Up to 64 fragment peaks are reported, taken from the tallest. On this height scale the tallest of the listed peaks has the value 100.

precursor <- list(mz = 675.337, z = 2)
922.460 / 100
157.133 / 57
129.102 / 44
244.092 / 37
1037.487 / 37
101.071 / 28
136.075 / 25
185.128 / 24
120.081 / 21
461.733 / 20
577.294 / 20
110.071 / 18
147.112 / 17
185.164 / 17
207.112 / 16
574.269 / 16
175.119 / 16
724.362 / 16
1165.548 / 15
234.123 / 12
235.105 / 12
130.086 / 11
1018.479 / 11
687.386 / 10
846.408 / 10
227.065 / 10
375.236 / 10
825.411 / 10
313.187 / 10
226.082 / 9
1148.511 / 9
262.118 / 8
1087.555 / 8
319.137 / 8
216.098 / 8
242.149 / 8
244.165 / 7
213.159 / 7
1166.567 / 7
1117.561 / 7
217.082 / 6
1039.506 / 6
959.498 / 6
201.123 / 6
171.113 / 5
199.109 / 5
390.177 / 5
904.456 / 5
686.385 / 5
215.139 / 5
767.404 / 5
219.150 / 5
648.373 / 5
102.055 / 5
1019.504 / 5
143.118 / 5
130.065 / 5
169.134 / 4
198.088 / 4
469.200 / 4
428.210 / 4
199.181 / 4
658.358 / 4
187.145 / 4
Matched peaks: 175.119 y1 | 375.236 y3 | 577.294 y5 | 724.362 y6 | 825.411 y7 | 922.460 y8 | 461.733 y8^2 | 1037.487 y9 | 1165.548 y10 | 185.128 b2 | 313.187 b3 | 428.210 b4 | 904.456 y8-H2O | 1148.511 y10-NH3 | 574.269 y10-H2O^2 | 157.133 a2 | 171.113 PT-CO internal | 199.109 PT internal | 201.123 SI internal | 216.098 QD-CO internal | 242.149 IQ internal | 244.092 QD internal | 101.071 imm. Q | 120.081 imm. F
Call: AIQDPTFSDSIR [99%]
Formula: C58H92N16O21; Calculated monoisotopic mass: 1348.6623 Da; Backbone bonds with an ion: 8 of 11

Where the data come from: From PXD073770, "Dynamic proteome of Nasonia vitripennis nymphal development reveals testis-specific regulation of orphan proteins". Sample: Nasonia vitripennis. Digested with trypsin. Instrument: Q Exactive HF.